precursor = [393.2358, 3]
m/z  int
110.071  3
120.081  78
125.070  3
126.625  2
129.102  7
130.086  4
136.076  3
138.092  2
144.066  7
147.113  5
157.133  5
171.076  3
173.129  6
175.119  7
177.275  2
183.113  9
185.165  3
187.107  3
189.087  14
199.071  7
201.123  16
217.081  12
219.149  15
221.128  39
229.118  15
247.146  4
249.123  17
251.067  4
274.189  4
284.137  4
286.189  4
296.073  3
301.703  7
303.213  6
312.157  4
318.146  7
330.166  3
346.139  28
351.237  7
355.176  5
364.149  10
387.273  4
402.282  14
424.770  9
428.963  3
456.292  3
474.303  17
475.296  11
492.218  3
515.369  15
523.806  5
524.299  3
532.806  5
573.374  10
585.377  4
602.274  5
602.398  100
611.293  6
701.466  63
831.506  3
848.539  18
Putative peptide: IDTFVSLVRK
Posterior probability: 99%
Chemical formula: C54H92N14O15
Calculated monoisotopic mass: 1176.6867 Da
Mass error: -0.9 ppm
Intensity explained: 81%
Neutral mass: 1176.686 Da
Specificity: one end was not made by the enzyme
Residues whose order the peaks leave open: none
Peak labels:
ion	m/z
y1	147.11
y2	303.21
y3	402.28
y4	515.37
y5	602.40
y5^2+	301.70
y6	701.47
y6^2+	351.24
y7	848.54
y7^2+	424.77
y8^2+	475.30
y9^2+	532.81
b2	229.12
b3	330.17
y1-H2O	129.10
y1-NH3	130.09
y2-NH3	286.19
y5-NH3	585.38
y7-NH3	831.51
y9-H2O^2+	523.81
y9-NH3^2+	524.30
b3-H2O	312.16
a2	201.12
internal-VS	187.11
internal-DT-CO	189.09
internal-DT-H2O	199.07
internal-DT	217.08
internal-FV-CO	219.15
internal-TF-CO	221.13
internal-FV	247.15
internal-TF	249.12
internal-DTF-H2O	346.14
internal-DTF	364.15
internal-SLVR	456.29
immonium F	120.08

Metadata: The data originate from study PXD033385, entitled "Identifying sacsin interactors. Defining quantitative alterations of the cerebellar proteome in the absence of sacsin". The study's record names Homo sapiens and Mus musculus. Protease: trypsin. The fragments were produced by HCD.